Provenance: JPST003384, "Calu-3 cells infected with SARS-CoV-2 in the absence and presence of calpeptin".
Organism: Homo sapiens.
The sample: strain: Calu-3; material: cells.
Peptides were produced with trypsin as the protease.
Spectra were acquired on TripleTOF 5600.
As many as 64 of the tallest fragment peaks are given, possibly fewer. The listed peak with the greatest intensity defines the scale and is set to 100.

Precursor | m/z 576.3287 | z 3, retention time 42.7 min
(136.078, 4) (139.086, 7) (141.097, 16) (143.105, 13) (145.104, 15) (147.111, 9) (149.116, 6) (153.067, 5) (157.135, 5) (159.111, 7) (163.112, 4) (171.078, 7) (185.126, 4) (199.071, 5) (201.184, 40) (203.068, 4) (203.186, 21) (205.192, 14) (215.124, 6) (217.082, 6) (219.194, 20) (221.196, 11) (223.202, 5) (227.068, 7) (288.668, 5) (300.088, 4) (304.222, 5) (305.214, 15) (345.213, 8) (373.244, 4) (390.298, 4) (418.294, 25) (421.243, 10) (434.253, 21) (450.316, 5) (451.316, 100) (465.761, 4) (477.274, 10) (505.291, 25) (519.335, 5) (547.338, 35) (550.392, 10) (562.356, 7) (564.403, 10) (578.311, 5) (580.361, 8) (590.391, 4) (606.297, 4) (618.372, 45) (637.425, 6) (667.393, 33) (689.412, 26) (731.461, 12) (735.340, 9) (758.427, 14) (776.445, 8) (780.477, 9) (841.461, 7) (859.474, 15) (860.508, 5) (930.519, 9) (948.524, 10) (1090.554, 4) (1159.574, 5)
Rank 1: [+304.2054]-LEAIEDDSVK[+304.2054] [near certain, 99%]
PTMs: an iTRAQ 8-plex tag on the N-terminus and an iTRAQ 8-plex tag on K10; Calculated mass: 1725.9610 Da; Mass error: +1.9 ppm; Cleavages seen: 8 of 9; Organism: Homo sapiens; Neutral mass: 1725.964 Da; Order taken from the database: none
Marked peaks:
  305.214 whole tag
  390.298 a1
  418.294 b1
  451.316 y1
  519.335 a2
  547.338 b2
  550.392 y2
  590.391 a3
  618.372 b3
  637.425 y3
  731.461 b4
  860.508 b5
  1090.554 b7
  1159.574 b8-H2O